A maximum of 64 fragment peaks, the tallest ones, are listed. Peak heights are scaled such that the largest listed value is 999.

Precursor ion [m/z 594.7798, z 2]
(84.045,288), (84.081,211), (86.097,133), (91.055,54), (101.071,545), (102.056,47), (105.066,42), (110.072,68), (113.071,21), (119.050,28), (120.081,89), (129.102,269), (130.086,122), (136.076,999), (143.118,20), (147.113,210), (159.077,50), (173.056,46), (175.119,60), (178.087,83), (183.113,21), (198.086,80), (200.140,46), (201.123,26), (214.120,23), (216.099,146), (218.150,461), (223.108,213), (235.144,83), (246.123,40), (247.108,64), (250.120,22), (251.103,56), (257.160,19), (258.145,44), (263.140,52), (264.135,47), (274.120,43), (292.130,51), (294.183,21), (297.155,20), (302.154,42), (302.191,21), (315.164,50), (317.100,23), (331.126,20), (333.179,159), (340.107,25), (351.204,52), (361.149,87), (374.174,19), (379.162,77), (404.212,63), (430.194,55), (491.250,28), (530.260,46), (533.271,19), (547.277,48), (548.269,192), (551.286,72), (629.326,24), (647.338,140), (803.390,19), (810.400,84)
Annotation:
147.11,y1 +K
218.15,y2 +A
333.18,y3 +N[Deamidated]
404.21,y4 +A
491.25,y5 +S
548.27,y6 +G
647.34,y7 +V
810.40,y8 +Y
251.10,b2 +YS
379.16,b3 +Q
129.10,y1-H2O
130.09,y1-NH3
200.14,y2-H2O
201.12,y2-NH3
530.26,y6-H2O
629.33,y7-H2O
315.16,y7-H2O++
361.15,b3-H2O
223.11,a2
159.08,int(SA)
198.09,int(SQ-H2O)
216.10,int(SQ)
235.14,int(YV-CO)
263.14,int(YV)
264.14,int(QY-CO)
292.13,int(QY)
331.13,int(GSAN[Deamidated])
84.05,imm(Q-NH3)
84.08,imm(K-NH3)
101.07,imm(Q)
136.08,imm(Y)
Candidates, best first:
1. YSQYVGSAN[Deamidated]AK - 0.99
Mass error: -0.7 ppm; Explained intensity: 78%; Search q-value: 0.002

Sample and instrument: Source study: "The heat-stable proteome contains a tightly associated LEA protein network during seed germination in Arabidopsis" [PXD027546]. Sample origin: Arabidopsis thaliana. Conditions of this sample: strain: Col-0; genotype: wild type; extract: heat-stable protein fraction. The protease used was trypsin. Which instrument and fragmentation? Q Exactive HF and HCD.